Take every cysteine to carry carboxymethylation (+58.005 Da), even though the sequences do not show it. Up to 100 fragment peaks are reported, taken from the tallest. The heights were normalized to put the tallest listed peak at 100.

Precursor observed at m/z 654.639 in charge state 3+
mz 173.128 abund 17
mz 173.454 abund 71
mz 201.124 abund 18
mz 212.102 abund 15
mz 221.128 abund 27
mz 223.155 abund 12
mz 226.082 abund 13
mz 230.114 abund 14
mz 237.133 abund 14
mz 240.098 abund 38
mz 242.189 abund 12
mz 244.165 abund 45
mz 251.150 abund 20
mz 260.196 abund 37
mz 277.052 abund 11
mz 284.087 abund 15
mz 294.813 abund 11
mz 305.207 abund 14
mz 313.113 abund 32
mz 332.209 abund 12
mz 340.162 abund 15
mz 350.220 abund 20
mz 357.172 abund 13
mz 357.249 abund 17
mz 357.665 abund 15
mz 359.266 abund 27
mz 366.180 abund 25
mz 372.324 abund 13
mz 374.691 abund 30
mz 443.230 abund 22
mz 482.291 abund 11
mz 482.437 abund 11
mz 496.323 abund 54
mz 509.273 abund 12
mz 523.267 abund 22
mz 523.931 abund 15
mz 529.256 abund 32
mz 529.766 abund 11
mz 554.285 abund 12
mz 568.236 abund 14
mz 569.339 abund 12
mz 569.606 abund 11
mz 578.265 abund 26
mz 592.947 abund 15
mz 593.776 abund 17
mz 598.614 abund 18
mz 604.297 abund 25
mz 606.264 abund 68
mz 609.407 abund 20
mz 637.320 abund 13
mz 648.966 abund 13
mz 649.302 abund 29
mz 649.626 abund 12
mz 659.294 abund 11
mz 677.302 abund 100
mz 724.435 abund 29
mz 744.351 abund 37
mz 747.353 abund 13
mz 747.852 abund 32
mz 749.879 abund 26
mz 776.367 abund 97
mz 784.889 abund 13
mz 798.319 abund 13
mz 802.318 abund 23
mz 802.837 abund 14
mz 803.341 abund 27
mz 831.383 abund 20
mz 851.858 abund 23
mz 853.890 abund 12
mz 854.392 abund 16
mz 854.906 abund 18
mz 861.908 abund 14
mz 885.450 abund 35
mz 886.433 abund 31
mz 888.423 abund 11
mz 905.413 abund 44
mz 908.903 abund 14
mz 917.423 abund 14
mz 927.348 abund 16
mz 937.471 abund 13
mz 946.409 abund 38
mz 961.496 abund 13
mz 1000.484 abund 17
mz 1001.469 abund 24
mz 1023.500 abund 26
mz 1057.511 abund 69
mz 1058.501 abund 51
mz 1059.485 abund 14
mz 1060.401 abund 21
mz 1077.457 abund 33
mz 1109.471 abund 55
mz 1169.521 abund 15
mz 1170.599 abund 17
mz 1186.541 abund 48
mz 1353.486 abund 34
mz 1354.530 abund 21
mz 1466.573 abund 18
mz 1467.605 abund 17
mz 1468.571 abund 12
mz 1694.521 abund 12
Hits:
1) (pyro)-QQTQHAVEGDCDIHVLK (confidence 0.99)
Molecular formula: C82H128N24O30S
Theoretical neutral mass: 1960.8949 Da
Matched intensity: 49%
Bonds covered: 13 of 16
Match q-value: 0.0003
Protein's organism: Bos taurus
Observed mass: 1960.895 Da
Residues the ladder does not order: Q1-Q2, T3-Q4, L16-K17
Fragment annotation: y2 260.196; y3 359.266; y4 496.323; y5 609.407; y5^2 305.207; y6 724.435; y7 885.450; y7^2 443.230; y8 1000.484; y9 1057.511; y9^2 529.256; y10 1186.541; y10^2 593.776; y13^2 747.353; y15^2 861.908; b2 240.098; b5 606.264; b6 677.302; b7 776.367; b8 905.413; b10 1077.457; b12 1353.486; b13 1466.573; b14^2 802.318; b15^2 851.858; y2-18 242.189; y10-17 1169.521; y16-17^2 917.423; b6-18 659.294; a2 212.102; a5 578.265; a6 649.302; precursor-17^3 648.966; internal-IH-28 223.155; internal-QT 230.114; internal-HV 237.133; internal-IH 251.150; internal-IHV 350.220; internal-DIH 366.180

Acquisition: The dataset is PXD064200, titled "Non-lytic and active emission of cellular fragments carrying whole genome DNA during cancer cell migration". Sampled organism(s): Mus musculus. Peptides were generated by digestion with trypsin. Acquisition instrument: Orbitrap Fusion.